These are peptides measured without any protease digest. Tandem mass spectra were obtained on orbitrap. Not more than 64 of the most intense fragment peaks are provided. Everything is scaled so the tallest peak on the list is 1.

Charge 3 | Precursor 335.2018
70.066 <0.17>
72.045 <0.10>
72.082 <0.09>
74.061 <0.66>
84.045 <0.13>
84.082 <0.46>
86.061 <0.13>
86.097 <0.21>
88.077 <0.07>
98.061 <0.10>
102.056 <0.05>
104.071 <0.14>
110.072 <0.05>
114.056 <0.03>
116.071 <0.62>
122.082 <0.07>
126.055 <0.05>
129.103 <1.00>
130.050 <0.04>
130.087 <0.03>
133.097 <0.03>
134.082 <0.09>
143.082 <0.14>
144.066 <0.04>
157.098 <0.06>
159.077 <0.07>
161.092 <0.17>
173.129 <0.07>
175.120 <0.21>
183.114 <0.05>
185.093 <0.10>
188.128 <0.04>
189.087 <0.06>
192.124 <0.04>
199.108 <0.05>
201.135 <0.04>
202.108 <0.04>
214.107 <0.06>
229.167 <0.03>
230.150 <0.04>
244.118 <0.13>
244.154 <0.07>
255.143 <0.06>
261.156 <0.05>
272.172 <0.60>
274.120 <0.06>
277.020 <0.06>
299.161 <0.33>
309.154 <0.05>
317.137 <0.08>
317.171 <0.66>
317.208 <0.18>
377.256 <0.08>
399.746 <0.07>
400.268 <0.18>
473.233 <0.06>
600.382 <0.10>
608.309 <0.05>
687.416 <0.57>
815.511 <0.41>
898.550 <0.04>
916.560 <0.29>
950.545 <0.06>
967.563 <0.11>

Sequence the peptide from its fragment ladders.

The precursor, m/z 335.2018 with charge state 3+, has neutral mass 1002.584 Da.

y series from the C-terminal end, starting value H2O + H+ (19.018):
y1 175.120: +156.102 = R
y2 272.172: +97.052 = P
y3 400.268: +128.096 = K
y5 600.382: +200.114 = possibly L/I + S, or T + V
y6 687.416: +87.034 = S
y7 815.511: +128.095 = K
y8 916.560: +101.049 = T
What remains between the final y ion and the whole peptide (MH+)? 87.03 = S

That gives STKS[200.114]KPR; these steps do not settle the rest.

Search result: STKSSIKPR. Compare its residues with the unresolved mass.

- SI: calculated 200.116, observed 200.114
Its calculated mass is 1002.582 Da, and the precursor gives 1002.584.

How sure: 99%
Peak assignments:
70.066,imm(P)
74.061,imm(T)
84.082,imm(K-17)
86.097,imm(L/I)
161.092,a2
175.120,y1
189.087,b2
192.124,y3-17^2+
255.143,y2-17
272.172,y2
399.746,y7-17^2+
400.268,y3
473.233,b5-18
600.382,y5
687.416,y6
815.511,y7
898.550,y8-18
916.560,y8